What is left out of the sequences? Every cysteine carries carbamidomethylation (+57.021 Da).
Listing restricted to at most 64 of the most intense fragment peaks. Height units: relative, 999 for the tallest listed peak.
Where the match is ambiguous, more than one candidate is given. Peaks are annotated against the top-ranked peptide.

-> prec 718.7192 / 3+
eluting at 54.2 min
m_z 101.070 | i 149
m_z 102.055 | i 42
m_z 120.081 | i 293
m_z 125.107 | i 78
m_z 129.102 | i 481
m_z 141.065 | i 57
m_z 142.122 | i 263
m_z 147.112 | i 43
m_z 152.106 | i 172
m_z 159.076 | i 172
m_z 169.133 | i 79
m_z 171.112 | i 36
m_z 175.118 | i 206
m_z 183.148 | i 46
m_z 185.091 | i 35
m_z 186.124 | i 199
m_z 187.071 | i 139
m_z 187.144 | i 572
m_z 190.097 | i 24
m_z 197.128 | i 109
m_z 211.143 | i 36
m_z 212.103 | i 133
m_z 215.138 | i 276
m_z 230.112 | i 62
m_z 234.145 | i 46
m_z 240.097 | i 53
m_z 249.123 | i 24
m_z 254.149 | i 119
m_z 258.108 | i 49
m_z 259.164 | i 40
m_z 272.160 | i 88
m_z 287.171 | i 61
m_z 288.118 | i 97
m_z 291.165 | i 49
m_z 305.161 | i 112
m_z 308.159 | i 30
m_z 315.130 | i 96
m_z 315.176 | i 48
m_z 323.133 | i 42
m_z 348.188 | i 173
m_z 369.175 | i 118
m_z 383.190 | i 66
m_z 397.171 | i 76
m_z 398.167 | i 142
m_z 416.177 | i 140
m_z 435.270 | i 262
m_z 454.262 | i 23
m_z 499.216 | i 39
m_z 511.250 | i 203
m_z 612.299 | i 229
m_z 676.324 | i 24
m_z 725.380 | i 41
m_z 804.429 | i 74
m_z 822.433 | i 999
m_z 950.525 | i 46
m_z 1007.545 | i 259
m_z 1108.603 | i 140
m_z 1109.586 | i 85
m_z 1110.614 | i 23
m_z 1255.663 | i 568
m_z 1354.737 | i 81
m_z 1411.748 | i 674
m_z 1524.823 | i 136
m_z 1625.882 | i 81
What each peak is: 147.112 y1 +K, 234.145 y2 +S, 291.165 y3 +G, 348.188 y4 +G, 511.250 y5 +Y, 612.299 y6 +T, 725.380 y7 +L, 822.433 y8 +P, 950.525 y9 +K, 1007.545 y10 +G, 1108.603 y11 +T, 1255.663 y12 +F, 1354.737 y13 +V, 1411.748 y14 +G, 1524.823 y15 +I, 1625.882 y16 +T, 215.138 b2 +LT, 272.160 b3 +G, 129.102 y1-18, 804.429 y8-18, 197.128 b2-18, 254.149 b3-18, 383.190 b4-18, 187.144 a2, 141.065 internal TG-18, 159.076 internal TG, 171.112 internal IG, 183.148 internal PL-28, 186.124 internal GK, 187.071 internal GE, 211.143 internal PL, 212.103 internal QT-18, 230.112 internal QT, 240.097 internal EQ-18, 249.123 internal FT, 258.108 internal EQ, 287.171 internal TGK, 288.118 internal TGE, 315.130 internal GEQ, 416.177 internal TGEQ, 101.070 immonium Q, 102.055 immonium E, 120.081 immonium F
Assignment: LTGEQTIGVFTGKPLTYGGSK
Probability: 99%
Other possibilities: none
Modifications: none; Elemental formula: C97H156N24O31; Monoisotopic mass: 2153.1368 Da; Intensity explained: 79%; Cleavages seen: 18 of 20; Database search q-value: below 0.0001; Source protein: Glutamate dehydrogenase (HMPREF9195_02299, A0AA87NKC4); Location: 165-185; Order not fixed by the main ion series: L1-T2, E4-Q5

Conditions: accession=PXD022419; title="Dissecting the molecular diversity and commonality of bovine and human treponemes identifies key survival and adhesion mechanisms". Experimental condition: material: cell pellet. Protease for the digest: trypsin. For these measurements the instrument was Q Exactive.